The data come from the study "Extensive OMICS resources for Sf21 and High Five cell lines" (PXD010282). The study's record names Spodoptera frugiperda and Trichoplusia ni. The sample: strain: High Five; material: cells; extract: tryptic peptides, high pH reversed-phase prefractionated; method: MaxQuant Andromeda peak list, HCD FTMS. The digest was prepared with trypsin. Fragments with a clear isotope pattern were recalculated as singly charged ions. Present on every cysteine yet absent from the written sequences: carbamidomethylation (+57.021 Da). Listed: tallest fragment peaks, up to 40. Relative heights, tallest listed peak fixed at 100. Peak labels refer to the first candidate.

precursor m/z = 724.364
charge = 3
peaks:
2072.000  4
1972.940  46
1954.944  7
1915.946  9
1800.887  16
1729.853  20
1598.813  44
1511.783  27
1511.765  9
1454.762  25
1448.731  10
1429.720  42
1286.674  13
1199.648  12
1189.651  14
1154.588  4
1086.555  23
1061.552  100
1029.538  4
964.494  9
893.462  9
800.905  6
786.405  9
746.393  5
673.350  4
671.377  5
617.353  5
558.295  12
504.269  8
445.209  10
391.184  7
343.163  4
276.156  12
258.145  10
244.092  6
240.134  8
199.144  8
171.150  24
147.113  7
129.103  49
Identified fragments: 129.10 = y1-H2O; 147.11 = y1; 171.15 = a2; 199.14 = b2; 240.13 = int. SLG-H2O; 244.09 = int. GDA; 258.15 = int. SLG; 343.16 = int. VGDA; 445.21 = y5-H2O; 558.30 = y6-H2O; 673.35 = y7; 1029.54 = y10; 1086.56 = y11; 1199.65 = y12; 1286.67 = y13; 1454.76 = y15; 1511.78 = y16; 1598.81 = y17; 1729.85 = y18; 1800.89 = y19; 1915.95 = y20; 1954.94 = y21-H2O; 1972.94 = y21; 2072.00 = y22
Peptide: VVGDAMSGPASLGAERPLSGGDK, 99%
PTMs: none; Elemental formula: C90H151N27O33S; Calculated mass: 2170.0688 Da; Share of listed intensity explained: 61%; Cleavages seen: 14 of 22; Neutral mass: 2170.070 Da; Stretches of unproven order: P9-A10, A14-R16, P17-D22